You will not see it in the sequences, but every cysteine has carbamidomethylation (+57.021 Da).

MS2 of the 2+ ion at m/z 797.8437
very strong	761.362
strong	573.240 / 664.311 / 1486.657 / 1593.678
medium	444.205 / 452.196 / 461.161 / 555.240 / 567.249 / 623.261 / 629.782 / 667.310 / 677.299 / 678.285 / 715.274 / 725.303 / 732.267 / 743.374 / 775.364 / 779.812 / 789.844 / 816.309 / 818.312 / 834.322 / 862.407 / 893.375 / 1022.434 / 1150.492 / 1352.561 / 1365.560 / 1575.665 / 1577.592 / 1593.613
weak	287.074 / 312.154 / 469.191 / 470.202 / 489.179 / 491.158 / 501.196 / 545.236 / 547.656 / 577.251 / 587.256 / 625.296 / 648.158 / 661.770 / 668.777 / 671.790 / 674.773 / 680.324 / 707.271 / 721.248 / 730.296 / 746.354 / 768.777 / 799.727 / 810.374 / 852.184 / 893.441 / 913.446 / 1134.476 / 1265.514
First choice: EISDQCTPPPCYK
Confidence: 0.99
Other candidates: -
Mods: only the fixed ones; Molecular formula: C67H103N17O24S2; Calculated monoisotopic mass: 1593.6803 Da; Bonds covered: 9 of 12; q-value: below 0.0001; Measured neutral mass: 1593.673 Da
Explained peaks: 312.154 b3-H2O; 444.205 int ISDQ; 452.196 y3-H2O; 470.202 y3; 555.240 b5-H2O; 567.249 y4; 573.240 b5; 664.311 y5; 715.274 b6-H2O; 761.362 y6; 816.309 b7-H2O; 834.322 b7; 862.407 y7; 1022.434 y8; 1150.492 y9; 1265.514 y10; 1352.561 y11

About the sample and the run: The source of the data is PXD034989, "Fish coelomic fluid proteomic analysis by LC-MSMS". The digestion used trypsin. MS used: timsTOF Pro.